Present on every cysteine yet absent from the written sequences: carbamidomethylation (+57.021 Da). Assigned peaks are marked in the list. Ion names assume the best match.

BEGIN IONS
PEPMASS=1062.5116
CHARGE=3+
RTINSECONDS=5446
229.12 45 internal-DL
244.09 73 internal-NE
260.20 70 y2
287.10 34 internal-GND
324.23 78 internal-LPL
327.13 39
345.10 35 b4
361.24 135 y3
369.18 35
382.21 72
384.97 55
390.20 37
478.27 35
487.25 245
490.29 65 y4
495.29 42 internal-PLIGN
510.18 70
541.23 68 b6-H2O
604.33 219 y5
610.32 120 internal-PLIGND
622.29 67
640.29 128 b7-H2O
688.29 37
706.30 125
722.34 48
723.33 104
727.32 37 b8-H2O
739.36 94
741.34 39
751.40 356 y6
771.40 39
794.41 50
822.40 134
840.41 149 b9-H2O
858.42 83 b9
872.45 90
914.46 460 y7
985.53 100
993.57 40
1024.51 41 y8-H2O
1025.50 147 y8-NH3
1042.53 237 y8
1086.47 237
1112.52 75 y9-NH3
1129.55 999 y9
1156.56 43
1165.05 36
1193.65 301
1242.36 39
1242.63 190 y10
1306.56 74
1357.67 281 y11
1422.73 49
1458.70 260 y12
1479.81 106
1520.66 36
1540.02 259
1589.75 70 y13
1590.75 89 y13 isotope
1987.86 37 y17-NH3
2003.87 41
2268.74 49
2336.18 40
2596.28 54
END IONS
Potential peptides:
1. GDGDLTVSLPLIGNDEMTDLSQYFNETIK | 0.99
Theoretical neutral mass: 3184.5122 Da; Precursor mass error: +0.2 ppm; Explained intensity: 61%; Bond coverage: 14 of 28; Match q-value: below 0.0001; Measured neutral mass: 3184.513 Da
Likely interfering peptide: TINTAIDEIANEIYFPGNLLITGNIPNEK, charge 3, m/z 1063.22; its peaks: y3 at 390.20 | y4 at 487.25 | y7 at 771.40 | y8 at 872.45 | y9 at 985.53 | y14 at 1479.81

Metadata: Experimental condition: organism: Treponema phagedenis; material: cell pellet. Protein digestion was performed with trypsin. Instrument of acquisition: Q Exactive.